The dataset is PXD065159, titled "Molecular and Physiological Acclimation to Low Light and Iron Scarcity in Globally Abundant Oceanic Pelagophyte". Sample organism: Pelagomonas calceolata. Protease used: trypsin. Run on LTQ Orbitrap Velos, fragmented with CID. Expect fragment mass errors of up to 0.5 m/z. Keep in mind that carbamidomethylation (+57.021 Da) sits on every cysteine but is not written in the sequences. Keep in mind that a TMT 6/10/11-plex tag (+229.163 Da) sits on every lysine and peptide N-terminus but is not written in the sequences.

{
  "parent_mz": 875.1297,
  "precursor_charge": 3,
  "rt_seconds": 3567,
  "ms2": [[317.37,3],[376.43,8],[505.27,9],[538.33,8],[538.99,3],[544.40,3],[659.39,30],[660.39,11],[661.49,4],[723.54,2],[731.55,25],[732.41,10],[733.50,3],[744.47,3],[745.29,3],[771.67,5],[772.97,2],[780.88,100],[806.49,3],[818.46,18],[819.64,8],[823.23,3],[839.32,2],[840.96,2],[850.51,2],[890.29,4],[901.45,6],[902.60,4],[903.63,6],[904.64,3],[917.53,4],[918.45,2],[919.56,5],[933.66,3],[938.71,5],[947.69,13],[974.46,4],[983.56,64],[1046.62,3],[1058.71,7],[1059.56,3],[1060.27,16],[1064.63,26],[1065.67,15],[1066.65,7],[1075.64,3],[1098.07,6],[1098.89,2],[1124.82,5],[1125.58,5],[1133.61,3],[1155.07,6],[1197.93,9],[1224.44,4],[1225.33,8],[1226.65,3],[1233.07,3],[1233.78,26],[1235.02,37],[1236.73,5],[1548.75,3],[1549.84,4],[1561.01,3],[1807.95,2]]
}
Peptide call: SLNDFLRPQGSDFVSPEEK, probability 99%
Chemical formula: C111[13C]8H185N27[15N]2O37
Theoretical neutral mass: 2622.3695 Da
Explained intensity: 55%
Ions assigned: 780.88 [b12^2]; 659.39 [b4]; 1064.63 [y7]; 731.55 [y4]; 818.46 [y5]; 1060.27 [b17^2]; 1065.67 [y7 13C]; 660.39 [b4 13C]; 732.41 [y4 13C]; 505.27 [y2]; 538.33 [b7^2]; 376.43 [y1]; 819.64 [y5 13C]; 1058.71 [b7-17]; 903.63 [b14^2]; 1124.82 [b18^2]; 919.56 [b6]; 917.53 [y6]; 1549.84 [y12 13C]; 1548.75 [y12]; 1059.56 [b7-17 13C]; 317.37 [b1]; 1046.62 [y7-18]; 806.49 [b5]; 1075.64 [b7]; 544.40 [b3]; 918.45 [y6 13C]